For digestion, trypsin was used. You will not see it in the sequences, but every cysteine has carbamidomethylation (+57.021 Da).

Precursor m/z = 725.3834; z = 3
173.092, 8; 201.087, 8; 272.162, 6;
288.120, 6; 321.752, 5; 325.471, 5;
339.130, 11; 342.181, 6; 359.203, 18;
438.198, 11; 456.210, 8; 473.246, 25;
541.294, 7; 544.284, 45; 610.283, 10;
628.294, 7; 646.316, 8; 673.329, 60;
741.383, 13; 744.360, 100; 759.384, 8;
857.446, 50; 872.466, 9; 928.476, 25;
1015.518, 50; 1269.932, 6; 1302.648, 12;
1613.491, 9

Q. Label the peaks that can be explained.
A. 173.092 (a(2)), 201.087 (b(2)), 272.162 (internal VTA), 288.120 (b(3)), 342.181 (y(3)-NH3), 359.203 (y(3)), 456.210 (b(5)-H2O), 473.246 (y(4)), 544.284 (y(5)), 628.294 (b(7)-H2O), 646.316 (b(7)), 673.329 (y(6)), 741.383 (b(8)-H2O), 744.360 (y(7)), 759.384 (b(8)), 857.446 (y(8)), 872.466 (b(9)), 928.476 (y(9)), 1015.518 (y(10)), 1302.648 (y(13))

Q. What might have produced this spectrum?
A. EASSVTALLSSLSALAEANPSR
Probability: 99%

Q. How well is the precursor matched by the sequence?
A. Using the theoretical m/z of 725.3815, one obtains an error of +2.6 ppm.

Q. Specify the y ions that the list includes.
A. y3, y4, y5, y6, y7, y8, y9, y10 and y13.

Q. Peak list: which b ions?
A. b2, b3, b7, b8 and b9.

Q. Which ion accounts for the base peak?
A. The peak at m/z 744.360 is y(7): the last 7 residues (AEANPSR), charge 1+.